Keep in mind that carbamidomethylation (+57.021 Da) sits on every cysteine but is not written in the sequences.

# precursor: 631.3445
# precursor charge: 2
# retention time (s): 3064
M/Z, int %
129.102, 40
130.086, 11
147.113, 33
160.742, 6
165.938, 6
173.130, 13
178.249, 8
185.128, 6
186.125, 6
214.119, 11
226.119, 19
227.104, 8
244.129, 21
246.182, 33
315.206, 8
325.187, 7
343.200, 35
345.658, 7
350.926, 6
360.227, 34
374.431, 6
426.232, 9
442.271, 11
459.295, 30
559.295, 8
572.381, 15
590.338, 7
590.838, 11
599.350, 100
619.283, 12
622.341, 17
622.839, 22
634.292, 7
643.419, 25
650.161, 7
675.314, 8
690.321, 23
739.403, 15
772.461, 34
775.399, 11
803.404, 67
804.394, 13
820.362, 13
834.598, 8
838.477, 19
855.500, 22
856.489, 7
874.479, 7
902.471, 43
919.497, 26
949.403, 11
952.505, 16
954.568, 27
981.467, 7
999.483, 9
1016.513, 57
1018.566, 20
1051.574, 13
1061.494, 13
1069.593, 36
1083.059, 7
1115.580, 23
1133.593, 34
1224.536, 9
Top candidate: KDVM[+15.9949]EAIVNVK
Assignment confidence: 99%
Modifications: oxidation on M4
Precursor error: -0.3 ppm
Matched intensity: 81%
Bonds covered: 10 of 10
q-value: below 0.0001
From protein: Troponin I 2 (unc-27, Q9GYF1)
Position in protein: 179-189
Protein's organism: Caenorhabditis elegans
Observed mass: 1260.674 Da
Order taken from the database: none
Peak labels:
mz,ion
599.350,precursor-CH4SO 2+
803.404,b7
1016.513,b9
902.471,b8
129.102,y1-H2O
1069.593,y10-CH4SO
343.200,b3
360.227,y3
1133.593,y10
772.461,y7
147.113,y1
246.182,y2
459.295,y4
954.568,y9-CH4SO
919.497,y8
643.419,y6
690.321,b6
1115.580,b10
622.839,precursor-NH3 2+
855.500,y8-CH4SO
244.129,b2
1018.566,y9
838.477,b8-CH4SO
226.119,b2-H2O
622.341,precursor-H2O 2+
572.381,y5
739.403,b7-CH4SO
619.283,b5
130.086,y1-NH3
442.271,y4-NH3
214.119,int(VN)
999.483,b9-NH3
227.104,b2-NH3
315.206,a3
345.658,b6 2+
325.187,b3-H2O
874.479,a8
185.128,int(AI)
186.125,int(VN-CO)

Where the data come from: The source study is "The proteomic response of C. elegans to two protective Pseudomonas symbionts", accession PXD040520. The sample was taken from Caenorhabditis elegans. About 1,500 worms per replicate were lysed with SDS/guanidinium buffer, sonicated with glass beads, reduced, alkylated and digested by SP3. Label-free DDA HCD nanoLC-MS/MS used a 2 h gradient on a 50 cm C18 column with an Orbitrap Fusion Lumos. Experimental condition: material: whole body; genotype: wild type; treatment: Escherichia coli OP50 (control); time: 12 h post L4 (young adult); medium: peptone-free medium plates. For digestion, trypsin was used. Tandem mass spectra were obtained on Orbitrap Fusion Lumos by means of HCD fragmentation.